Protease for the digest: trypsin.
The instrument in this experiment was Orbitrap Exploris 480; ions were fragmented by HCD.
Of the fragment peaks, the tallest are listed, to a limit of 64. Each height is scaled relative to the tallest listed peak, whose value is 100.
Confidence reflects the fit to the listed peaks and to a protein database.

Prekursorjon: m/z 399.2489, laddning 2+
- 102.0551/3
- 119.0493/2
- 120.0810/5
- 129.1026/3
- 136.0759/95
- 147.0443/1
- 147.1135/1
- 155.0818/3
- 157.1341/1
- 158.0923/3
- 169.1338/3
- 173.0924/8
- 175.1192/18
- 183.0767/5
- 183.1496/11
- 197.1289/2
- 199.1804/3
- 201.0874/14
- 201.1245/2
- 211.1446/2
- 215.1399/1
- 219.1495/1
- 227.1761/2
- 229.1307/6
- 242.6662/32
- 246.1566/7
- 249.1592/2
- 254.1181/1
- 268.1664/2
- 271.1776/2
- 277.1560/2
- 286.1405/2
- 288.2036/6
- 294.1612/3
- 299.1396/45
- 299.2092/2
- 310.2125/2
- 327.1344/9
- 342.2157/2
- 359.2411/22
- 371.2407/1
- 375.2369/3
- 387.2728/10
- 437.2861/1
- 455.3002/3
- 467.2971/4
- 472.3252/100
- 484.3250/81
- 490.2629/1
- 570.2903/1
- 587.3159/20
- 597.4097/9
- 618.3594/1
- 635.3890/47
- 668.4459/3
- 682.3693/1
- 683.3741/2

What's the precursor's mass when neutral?
796.483 Da, the result of (m/z minus 1.00728) times 2.

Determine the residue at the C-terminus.
Arginine, i.e. R.

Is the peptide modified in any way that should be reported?
No.

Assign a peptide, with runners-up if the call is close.
1. EALPVLR - 99%

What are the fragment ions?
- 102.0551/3 a1
- 119.0493/2 ?
- 120.0810/5 ?
- 129.1026/3 ?
- 136.0759/95 ?
- 147.0443/1 ?
- 147.1135/1 ?
- 155.0818/3 ?
- 157.1341/1 ?
- 158.0923/3 y1-NH3
- 169.1338/3 ?
- 173.0924/8 a2
- 175.1192/18 y1
- 183.0767/5 b2-H2O
- 183.1496/11 ?
- 197.1289/2 ?
- 199.1804/3 ?
- 201.0874/14 b2
- 201.1245/2 ?
- 211.1446/2 ?
- 215.1399/1 ?
- 219.1495/1 ?
- 227.1761/2 ?
- 229.1307/6 ?
- 242.6662/32 y4²⁺
- 246.1566/7 ?
- 249.1592/2 ?
- 254.1181/1 ?
- 268.1664/2 ?
- 271.1776/2 y2-NH3
- 277.1560/2 ?
- 286.1405/2 ?
- 288.2036/6 y2
- 294.1612/3 ?
- 299.1396/45 ?
- 299.2092/2 y5²⁺
- 310.2125/2 internal LPV
- 327.1344/9 ?
- 342.2157/2 ?
- 359.2411/22 ?
- 371.2407/1 ?
- 375.2369/3 ?
- 387.2728/10 y3
- 437.2861/1 ?
- 455.3002/3 ?
- 467.2971/4 y4-NH3
- 472.3252/100 ?
- 484.3250/81 y4
- 490.2629/1 ?
- 570.2903/1 ?
- 587.3159/20 ?
- 597.4097/9 y5
- 618.3594/1 ?
- 635.3890/47 ?
- 668.4459/3 y6
- 682.3693/1 ?
- 683.3741/2 ?

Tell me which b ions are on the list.
b2.